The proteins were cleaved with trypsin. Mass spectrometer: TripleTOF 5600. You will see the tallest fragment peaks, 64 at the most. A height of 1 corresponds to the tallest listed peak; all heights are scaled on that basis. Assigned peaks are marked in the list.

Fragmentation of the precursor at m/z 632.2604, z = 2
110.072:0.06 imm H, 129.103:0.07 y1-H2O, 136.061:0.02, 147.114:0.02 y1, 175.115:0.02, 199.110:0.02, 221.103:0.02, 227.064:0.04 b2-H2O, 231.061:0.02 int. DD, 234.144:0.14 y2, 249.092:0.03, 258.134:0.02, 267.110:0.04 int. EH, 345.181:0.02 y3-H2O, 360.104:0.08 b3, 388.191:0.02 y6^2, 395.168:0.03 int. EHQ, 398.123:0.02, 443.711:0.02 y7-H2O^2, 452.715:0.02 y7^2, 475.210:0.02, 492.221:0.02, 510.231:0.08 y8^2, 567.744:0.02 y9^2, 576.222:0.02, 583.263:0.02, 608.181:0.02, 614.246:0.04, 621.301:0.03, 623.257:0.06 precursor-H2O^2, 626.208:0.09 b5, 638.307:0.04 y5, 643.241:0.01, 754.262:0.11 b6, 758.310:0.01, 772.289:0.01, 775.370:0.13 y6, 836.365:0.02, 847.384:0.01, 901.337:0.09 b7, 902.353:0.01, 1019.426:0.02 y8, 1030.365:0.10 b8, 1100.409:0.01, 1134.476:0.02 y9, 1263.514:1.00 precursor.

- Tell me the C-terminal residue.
  Lysine, i.e. K.

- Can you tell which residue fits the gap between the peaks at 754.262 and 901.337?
  A difference of 147.075 is observed; it matches phenylalanine (F), residue mass 147.068.

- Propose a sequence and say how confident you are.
  [+42.0106]-SDDEHQFESK
Estimated probability: 0.99